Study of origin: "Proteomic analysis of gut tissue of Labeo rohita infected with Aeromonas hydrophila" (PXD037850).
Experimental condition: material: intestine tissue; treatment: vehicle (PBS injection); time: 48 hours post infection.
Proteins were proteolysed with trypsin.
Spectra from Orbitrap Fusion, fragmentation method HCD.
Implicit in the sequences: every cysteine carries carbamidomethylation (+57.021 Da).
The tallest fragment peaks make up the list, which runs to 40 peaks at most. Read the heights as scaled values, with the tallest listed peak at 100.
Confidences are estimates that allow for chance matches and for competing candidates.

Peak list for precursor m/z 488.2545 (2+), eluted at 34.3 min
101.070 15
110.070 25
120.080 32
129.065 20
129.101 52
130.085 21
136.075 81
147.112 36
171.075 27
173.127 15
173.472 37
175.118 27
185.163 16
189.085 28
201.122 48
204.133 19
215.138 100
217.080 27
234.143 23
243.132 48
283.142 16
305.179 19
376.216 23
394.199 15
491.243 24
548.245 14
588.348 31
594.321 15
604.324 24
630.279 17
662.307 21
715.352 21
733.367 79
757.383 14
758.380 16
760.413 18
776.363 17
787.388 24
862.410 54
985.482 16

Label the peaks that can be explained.
y1	147.112
y2	234.143
y3	305.179
y4	376.216
y5	491.243
y6	604.324
y7	733.367
y8	862.410
b2	243.132
y1-H2O	129.101
y1-NH3	130.085
y7-H2O	715.352
a2	215.138

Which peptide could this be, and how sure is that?
LEELDAASK
Posterior probability: 0.99

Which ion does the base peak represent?
m/z 215.138 corresponds to a2, i.e. the first 2 residues (LE), charge 1+, minus CO.

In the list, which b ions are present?
b2.